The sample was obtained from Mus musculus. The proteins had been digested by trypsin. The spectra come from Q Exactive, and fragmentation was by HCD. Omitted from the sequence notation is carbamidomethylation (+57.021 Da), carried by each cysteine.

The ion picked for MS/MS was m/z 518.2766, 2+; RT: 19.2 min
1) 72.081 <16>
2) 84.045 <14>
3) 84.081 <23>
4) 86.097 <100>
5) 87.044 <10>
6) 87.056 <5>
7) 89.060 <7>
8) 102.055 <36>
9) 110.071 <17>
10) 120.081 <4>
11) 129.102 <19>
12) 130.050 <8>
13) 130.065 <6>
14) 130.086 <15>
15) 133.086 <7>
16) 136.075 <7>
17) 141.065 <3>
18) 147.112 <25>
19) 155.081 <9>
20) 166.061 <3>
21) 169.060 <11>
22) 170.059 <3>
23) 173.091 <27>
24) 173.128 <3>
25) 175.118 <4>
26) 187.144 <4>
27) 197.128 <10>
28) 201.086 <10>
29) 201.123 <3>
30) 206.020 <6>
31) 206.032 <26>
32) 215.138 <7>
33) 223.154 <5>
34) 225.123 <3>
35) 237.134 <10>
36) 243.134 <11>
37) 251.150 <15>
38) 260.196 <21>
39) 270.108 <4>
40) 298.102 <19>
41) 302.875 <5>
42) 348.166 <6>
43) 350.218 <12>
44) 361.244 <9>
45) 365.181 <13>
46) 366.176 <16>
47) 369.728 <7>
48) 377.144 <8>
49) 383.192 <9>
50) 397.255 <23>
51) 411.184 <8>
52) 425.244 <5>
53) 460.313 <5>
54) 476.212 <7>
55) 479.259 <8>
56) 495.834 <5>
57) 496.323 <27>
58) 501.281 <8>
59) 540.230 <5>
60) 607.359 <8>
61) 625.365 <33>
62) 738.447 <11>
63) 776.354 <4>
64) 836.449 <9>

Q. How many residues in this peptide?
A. It has 9 residues.

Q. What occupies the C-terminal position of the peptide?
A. K, lysine.

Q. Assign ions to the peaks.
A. 147.112: y1+, 260.196: y2+, 397.255: y3+, 496.323: y4+, 625.365: y5+, 738.447: y6+, 369.728: y6++, 169.060: b2+, 298.102: b3+, 411.184: b4+, 540.230: b5+, 776.354: b7+, 129.102: y1-H2O+, 130.086: y1-NH3+, 607.359: y5-H2O+, 425.244: y7-H2O++, 84.045: a1+, 141.065: a2+, 270.108: a3+, 383.192: a4+, 215.138: internal-EL-CO, 223.154: internal-HL-CO, 225.123: internal-EL-H2O, 237.134: internal-VH, 243.134: internal-EL, 251.150: internal-HL, 348.166: internal-EVH-H2O, 350.218: internal-VHL, 366.176: internal-EVH, 479.259: internal-LEVH, 72.081: imm. V, 84.081: imm. K-NH3, 86.097: imm. L/I, 102.055: imm. E, 110.071: imm. H

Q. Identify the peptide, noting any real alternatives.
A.
  (-17.03)-QGELEVHLK	99%

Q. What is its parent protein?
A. Dystrophin (Dmd, P11531), residues 2313 to 2321.